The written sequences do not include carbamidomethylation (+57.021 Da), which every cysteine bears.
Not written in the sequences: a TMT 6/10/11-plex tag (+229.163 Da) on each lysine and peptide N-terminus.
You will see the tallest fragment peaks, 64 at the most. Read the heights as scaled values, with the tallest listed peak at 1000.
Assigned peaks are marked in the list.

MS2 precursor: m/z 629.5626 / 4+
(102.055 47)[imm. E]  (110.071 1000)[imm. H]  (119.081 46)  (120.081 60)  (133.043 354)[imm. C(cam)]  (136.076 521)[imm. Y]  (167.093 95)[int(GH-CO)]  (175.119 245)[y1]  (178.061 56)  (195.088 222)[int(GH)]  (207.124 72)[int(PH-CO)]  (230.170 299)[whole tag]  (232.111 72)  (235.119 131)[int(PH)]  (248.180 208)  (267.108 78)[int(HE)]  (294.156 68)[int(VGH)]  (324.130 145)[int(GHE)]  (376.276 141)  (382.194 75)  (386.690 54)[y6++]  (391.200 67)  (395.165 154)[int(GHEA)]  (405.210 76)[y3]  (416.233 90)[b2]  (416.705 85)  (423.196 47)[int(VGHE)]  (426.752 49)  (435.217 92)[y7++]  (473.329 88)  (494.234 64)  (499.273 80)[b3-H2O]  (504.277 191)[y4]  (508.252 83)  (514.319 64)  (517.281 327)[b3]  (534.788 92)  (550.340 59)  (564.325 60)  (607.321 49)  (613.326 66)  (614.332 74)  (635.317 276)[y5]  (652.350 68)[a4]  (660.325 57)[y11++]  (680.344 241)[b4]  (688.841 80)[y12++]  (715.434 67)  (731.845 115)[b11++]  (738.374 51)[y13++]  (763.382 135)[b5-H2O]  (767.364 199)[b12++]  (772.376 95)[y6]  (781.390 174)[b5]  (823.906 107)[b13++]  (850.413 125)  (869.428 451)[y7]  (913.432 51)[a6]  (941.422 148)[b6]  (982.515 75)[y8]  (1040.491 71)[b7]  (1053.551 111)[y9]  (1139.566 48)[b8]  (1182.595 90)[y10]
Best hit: GETYTCVVGHEALPHMVTER [high, 99%]
Formula: C105[13C]4H172N29[15N]O34S2 | Calculated monoisotopic mass: 2514.2198 Da | Explained intensity: 80% | Neutral mass: 2514.221 Da | Stretches of unproven order: G1-E2, T18-E19

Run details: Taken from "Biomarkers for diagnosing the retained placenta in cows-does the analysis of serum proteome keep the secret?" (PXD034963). Taxon: Bos taurus. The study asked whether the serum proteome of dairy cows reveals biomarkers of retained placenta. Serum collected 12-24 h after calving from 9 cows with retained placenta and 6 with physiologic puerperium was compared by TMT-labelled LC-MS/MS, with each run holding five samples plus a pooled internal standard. Recorded for this sample: material: serum; time: 12-24 h after calving; mixed groups: retained placenta and physiologic puerperium samples plus pooled internal standard. Proteolytic enzyme: trypsin. The peptides were measured on Q Exactive.